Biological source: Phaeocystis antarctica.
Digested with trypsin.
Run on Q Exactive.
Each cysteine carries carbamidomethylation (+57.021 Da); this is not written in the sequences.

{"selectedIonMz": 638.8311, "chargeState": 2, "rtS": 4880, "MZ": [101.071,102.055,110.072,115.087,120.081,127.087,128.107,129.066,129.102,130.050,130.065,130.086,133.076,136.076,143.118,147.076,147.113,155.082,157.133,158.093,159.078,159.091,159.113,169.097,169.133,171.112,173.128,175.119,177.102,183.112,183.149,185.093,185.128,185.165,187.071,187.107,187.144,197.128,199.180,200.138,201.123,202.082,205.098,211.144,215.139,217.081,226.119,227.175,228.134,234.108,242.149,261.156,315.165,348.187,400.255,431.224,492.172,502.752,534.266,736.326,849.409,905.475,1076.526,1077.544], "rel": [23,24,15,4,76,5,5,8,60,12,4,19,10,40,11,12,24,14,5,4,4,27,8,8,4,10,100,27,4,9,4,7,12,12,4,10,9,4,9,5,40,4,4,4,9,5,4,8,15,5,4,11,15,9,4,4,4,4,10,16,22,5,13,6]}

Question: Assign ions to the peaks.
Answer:
129.102: y1-18
130.086: y1-17
147.113: y1
159.091: imm(W)
173.128: a2
183.112: b2-18
201.123: b2
228.134: LGG internal
261.156: y2
315.165: b4
348.187: y3
534.266: y4
736.326: y6
849.409: y7
1076.526: y10

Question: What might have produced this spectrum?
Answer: SLGGILSDWSNK
Assignment confidence: 99%
Also possible: none

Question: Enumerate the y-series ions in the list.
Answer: y1, y2, y3, y4, y6, y7 and y10.